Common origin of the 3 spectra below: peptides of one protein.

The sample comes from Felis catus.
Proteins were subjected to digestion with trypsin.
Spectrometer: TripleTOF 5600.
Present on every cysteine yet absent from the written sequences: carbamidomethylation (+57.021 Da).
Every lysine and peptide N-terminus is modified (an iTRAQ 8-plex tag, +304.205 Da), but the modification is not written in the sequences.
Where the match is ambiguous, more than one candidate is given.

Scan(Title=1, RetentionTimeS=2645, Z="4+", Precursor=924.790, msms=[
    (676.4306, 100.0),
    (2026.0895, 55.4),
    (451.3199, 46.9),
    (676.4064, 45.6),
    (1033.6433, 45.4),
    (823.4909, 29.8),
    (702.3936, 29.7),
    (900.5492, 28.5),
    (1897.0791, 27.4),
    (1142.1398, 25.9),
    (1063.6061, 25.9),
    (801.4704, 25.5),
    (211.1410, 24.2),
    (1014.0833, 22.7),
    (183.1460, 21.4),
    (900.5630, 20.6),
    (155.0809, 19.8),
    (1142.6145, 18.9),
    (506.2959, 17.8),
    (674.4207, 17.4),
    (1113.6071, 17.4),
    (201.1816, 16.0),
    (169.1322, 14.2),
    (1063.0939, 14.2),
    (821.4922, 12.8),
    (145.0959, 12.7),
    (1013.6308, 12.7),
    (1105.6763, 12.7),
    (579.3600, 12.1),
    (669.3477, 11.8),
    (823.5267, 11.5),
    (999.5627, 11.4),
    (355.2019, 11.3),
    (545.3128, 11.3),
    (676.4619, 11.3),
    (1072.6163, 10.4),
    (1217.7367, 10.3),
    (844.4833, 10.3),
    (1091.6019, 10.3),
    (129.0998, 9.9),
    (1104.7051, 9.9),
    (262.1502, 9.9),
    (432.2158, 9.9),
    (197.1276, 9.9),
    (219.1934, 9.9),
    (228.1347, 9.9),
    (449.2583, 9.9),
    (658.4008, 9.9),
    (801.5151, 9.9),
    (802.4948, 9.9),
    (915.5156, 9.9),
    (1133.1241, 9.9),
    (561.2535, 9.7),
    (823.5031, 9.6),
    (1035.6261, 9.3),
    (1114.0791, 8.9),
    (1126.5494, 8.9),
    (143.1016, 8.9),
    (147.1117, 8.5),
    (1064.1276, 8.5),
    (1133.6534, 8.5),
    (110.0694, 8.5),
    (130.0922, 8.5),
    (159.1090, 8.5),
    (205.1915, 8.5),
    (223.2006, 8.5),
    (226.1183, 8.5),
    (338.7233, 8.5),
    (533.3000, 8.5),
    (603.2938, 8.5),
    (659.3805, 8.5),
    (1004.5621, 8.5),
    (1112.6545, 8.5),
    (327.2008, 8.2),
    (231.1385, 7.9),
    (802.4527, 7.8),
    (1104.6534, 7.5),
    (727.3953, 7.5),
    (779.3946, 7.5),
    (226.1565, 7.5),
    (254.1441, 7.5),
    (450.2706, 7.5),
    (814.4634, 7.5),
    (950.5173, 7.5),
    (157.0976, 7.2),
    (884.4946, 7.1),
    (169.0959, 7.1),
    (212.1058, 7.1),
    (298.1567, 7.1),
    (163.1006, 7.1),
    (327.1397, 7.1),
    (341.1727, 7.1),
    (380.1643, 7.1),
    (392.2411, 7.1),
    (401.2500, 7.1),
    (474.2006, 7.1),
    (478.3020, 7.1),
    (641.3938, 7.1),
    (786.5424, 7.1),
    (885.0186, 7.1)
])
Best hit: SGGPVVVLVQLEREEEVTGPVIAPLFPQK (confidence 0.99)
Labelled peaks: 338.7233 (y3^2) | 392.2411 (b1) | 449.2583 (b2) | 451.3199 (y1) | 478.3020 (a3) | 506.2959 (b3) | 676.4306 (y3) | 801.4704 (b6) | 823.5031 (y4) | 900.5492 (b7) | 1004.5621 (b16-H2O^2) | 1013.6308 (b8) | 1033.6433 (y6) | 1063.0939 (b17^2) | 1104.6534 (y7) | 1113.6071 (b18^2) | 1133.1241 (b19-H2O^2) | 1142.1398 (b19^2) | 1217.7367 (y8) | 1897.0791 (b15) | 2026.0895 (b16)

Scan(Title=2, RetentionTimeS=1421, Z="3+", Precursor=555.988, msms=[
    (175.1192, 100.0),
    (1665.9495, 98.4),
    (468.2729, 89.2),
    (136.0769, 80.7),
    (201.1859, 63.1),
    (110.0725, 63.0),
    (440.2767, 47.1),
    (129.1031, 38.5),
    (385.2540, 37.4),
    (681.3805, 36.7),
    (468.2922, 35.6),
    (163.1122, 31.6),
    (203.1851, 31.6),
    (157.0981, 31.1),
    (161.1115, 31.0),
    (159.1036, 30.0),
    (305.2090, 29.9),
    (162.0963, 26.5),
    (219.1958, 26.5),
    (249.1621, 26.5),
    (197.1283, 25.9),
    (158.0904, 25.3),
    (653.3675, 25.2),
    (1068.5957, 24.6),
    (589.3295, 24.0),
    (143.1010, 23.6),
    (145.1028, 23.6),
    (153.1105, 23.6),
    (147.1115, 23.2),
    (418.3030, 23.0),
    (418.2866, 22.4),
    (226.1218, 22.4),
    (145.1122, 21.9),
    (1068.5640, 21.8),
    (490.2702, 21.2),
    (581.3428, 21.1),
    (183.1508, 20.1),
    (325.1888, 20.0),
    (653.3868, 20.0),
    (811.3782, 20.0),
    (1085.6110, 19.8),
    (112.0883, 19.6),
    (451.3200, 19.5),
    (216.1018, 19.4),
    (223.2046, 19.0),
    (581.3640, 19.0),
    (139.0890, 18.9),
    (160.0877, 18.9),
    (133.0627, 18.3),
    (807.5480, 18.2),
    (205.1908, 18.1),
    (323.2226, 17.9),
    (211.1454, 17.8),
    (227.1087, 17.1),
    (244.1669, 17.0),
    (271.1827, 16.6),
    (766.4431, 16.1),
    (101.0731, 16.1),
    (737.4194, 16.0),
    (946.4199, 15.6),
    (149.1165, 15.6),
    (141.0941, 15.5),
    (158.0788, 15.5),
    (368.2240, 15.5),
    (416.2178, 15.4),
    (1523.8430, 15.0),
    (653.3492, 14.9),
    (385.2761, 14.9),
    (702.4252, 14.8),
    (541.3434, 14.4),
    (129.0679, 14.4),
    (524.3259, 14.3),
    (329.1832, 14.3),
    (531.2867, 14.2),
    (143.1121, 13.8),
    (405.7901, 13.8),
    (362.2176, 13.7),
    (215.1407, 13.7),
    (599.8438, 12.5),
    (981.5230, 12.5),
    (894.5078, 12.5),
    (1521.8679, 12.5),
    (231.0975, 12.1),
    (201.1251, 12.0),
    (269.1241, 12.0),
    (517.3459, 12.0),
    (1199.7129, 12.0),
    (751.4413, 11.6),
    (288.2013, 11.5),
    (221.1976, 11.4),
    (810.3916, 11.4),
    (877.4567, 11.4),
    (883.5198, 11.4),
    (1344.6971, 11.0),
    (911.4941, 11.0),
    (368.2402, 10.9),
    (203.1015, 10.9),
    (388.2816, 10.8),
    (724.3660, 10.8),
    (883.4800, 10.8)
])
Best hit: YISSQIERPIR (confidence 0.99)
Labelled peaks: 136.0769 (imm. Y) | 158.0904 (y1-NH3) | 175.1192 (y1) | 271.1827 (y4^2) | 288.2013 (y2) | 305.2090 (cleaved tag) | 329.1832 (SQI internal) | 368.2240 (y3-NH3) | 385.2540 (y3) | 440.2767 (a1) | 468.2729 (b1) | 524.3259 (y4-NH3) | 581.3640 (b2) | 599.8438 (y10^2) | 653.3675 (y5-NH3) | 681.3805 (b9-NH3^2) | 737.4194 (b4-H2O) | 766.4431 (y6-NH3) | 883.4800 (b5) | 894.5078 (y7-NH3) | 1068.5640 (y9-NH3) | 1085.6110 (y9) | 1665.9495 (p)

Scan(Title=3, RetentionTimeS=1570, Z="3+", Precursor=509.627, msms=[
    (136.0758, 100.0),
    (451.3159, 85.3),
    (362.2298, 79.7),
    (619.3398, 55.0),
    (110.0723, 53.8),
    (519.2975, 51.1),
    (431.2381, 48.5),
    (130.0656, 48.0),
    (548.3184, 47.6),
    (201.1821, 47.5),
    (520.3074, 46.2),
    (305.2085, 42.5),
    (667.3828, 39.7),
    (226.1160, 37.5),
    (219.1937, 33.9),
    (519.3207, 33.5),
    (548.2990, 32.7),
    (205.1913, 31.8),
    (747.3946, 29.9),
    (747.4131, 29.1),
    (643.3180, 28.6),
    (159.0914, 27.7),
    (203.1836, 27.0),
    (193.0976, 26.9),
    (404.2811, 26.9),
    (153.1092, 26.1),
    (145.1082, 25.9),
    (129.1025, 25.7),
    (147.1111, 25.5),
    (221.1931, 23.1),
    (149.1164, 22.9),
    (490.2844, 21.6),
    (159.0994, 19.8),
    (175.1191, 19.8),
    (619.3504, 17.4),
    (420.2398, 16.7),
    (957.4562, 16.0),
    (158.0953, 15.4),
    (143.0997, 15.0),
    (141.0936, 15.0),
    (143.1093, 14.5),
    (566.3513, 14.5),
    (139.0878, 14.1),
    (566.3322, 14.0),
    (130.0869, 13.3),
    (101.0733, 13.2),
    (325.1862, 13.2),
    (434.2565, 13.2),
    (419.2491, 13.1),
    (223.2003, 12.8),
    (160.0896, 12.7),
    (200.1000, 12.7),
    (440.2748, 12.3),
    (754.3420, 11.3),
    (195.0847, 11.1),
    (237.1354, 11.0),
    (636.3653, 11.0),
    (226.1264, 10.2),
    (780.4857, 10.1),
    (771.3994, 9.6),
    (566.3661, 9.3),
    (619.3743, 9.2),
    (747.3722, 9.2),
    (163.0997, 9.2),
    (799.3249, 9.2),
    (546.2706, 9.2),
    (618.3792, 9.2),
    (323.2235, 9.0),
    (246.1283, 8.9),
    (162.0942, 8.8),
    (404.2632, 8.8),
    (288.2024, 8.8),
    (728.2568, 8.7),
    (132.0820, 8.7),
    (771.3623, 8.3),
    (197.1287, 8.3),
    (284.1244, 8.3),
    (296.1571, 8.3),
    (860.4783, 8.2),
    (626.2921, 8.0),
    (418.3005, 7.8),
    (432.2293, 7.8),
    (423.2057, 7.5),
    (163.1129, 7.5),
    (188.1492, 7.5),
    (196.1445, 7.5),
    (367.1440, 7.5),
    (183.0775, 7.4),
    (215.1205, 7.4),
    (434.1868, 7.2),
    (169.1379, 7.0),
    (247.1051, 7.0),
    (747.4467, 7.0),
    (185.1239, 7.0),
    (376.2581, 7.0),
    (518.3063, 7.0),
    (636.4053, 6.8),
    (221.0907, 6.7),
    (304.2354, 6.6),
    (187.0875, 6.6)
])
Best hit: GWAQLTDK (confidence 0.99)
Labelled peaks: 159.0914 (imm. W) | 362.2298 (b1) | 451.3159 (y1) | 490.2844 (y6^2) | 548.3184 (b2) | 566.3513 (y2) | 619.3504 (b3) | 667.3828 (y3) | 747.4131 (b4) | 780.4857 (y4) | 860.4783 (b5)

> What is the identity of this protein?
U5 small nuclear ribonucleoprotein 200 kDa helicase (SNRNP200, A0ABI7YFE0).